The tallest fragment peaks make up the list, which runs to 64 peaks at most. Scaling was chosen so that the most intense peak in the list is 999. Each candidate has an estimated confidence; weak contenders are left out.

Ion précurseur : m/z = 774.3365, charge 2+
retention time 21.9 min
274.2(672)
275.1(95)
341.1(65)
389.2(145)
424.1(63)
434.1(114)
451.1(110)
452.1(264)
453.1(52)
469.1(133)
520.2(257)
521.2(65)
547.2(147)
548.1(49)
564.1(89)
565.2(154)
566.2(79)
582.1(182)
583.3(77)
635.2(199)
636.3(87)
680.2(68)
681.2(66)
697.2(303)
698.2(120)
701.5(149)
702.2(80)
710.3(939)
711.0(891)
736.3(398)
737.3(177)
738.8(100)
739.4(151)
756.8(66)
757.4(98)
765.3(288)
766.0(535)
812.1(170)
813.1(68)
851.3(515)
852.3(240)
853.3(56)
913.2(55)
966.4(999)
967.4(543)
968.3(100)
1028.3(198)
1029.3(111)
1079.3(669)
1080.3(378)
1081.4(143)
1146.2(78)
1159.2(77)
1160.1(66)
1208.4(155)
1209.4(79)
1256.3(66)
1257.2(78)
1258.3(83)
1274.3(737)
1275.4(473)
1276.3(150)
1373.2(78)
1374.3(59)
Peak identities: 274.2 = y2 +VR; 389.2 = y3 +D; 520.2 = y4 +M; 635.2 = y5 +D; 736.3 = y6 +T; 851.3 = y7 +D; 966.4 = y8 +D; 1079.3 = y9 +L; 1208.4 = y10 +E; 710.3 = y12^2 +PN; 738.8 = y13^2 +G; 469.1 = b5; 582.1 = b6 +L; 697.2 = b7 +D; 812.1 = b8 +D; 913.2 = b9 +T; 1028.3 = b10 +D; 1274.3 = b12 +MD; 451.1 = b5-H2O; 452.1 = b5-NH3; 564.1 = b6-H2O; 565.2 = b6-NH3; 680.2 = b7-NH3; 1256.3 = b12-H2O; 765.3 = precursor-H2O^2; 453.1 = b5-NH3 isotope; 521.2 = y4 isotope; 583.3 = b6 isotope; 636.3 = y5 isotope; 698.2 = b7 isotope; 737.3 = y6 isotope; 813.1 = b8 isotope; 852.3 = y7 isotope; 967.4 = y8 isotope; 1029.3 = b10 isotope; 1080.3 = y9 isotope; 1209.4 = y10 isotope; 1275.4 = b12 isotope
Match: AGPNELDDTDMDVR (confidence 0.99)
Mods: none
Elemental formula: C61H98N18O27S
Calculated mass: 1546.6570 Da
Matched intensity: 74%
Bond coverage: 11 of 13
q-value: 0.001
Protein match: HGPRTase-like protein (VNG_0559G, Q9HRT1)
Taxon: Halobacterium salinarum
Observed mass: 1546.658 Da

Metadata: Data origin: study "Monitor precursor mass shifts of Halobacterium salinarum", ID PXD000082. The study covers Halobacterium salinarum and Homo sapiens. Conditions of this sample: strain: NRC-1; material: gas vesicle-depleted cell lysate; medium: complex Halobacterium medium with trace metals (CM+). Digestion protease: trypsin. MS instrument: LTQ Orbitrap | fragmentation: CID. Fragment m/z values are accurate only to about 0.5.